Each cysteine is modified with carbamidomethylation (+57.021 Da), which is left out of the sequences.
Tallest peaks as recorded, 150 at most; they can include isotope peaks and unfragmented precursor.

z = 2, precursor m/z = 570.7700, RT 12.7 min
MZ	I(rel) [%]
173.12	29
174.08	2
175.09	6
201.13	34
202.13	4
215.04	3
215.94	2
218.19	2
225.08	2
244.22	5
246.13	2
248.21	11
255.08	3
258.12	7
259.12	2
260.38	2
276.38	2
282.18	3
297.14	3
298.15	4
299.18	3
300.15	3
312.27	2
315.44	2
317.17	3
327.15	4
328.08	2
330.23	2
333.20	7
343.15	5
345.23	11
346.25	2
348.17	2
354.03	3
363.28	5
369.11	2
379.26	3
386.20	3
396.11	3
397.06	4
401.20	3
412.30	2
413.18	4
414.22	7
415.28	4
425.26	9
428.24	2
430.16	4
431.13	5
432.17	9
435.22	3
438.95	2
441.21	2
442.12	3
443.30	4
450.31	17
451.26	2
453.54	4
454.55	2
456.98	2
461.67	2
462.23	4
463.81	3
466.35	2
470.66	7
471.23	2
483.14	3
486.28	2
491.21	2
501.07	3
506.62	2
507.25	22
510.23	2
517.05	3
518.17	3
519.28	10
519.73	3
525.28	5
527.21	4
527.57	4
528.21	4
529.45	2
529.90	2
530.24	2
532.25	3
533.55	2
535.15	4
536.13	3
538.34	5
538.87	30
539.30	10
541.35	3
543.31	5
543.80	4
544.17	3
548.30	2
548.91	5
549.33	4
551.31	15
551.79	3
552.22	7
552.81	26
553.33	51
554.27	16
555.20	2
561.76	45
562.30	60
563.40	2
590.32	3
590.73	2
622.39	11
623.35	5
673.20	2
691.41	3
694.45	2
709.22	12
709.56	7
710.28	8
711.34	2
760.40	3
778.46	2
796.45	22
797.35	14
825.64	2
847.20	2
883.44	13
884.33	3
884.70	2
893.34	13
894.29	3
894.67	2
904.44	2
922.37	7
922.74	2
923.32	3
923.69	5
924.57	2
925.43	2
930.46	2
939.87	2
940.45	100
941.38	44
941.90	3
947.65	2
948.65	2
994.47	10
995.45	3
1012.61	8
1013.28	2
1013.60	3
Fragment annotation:
- 248.21: y2 +TK
- 363.28: y3 +D
- 450.31: y4 +S
- 551.31: y5 +T
- 622.39: y6 +A
- 796.45: y8 +SS
- 883.44: y9 +S
- 940.45: y10 +G
- 201.13: b2 +SL
- 258.12: b3 +G
- 345.23: b4 +S
- 432.17: b5 +S
- 519.28: b6 +S
- 590.32: b7 +A
- 893.34: b10 +TSD
- 994.47: b11 +T
- 414.22: b5-H2O
- 760.40: b9-H2O
- 173.12: a2
- 561.76: parent-H2O^2+
- 451.26: y4 iso1
- 623.35: y6 iso1
- 797.35: y8 iso1
- 884.33: y9 iso1
- 894.29: b10 iso1
- 941.38: y10 iso1
- 995.45: b11 iso1
Call: SLGSSSATSDTK, secure
Modified residues: none; Precursor mass error: -4.5 ppm; Explained intensity: 43%; Cleavages seen: 10 of 11; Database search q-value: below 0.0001; Protein match: Cytochrome b561 domain-containing protein (AB1Y20_010067, A0AB34K2Y7); Residues: 930-941; Organism: Prymnesium parvum; Precursor neutral mass: 1139.525 Da; Residues whose order the peaks leave open: S1-L2

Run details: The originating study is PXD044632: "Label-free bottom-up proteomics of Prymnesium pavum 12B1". Sample: Prymnesium parvum. Sample conditions: strain: 12B1; material: lyophilized cell pellet; extract: tryptic peptides (urea/SDS lysate). Proteins were digested with trypsin. The instrument was Orbitrap Fusion, and the fragmentation method was CID. Low-resolution MS/MS; allow 0.5 m/z on fragment masses.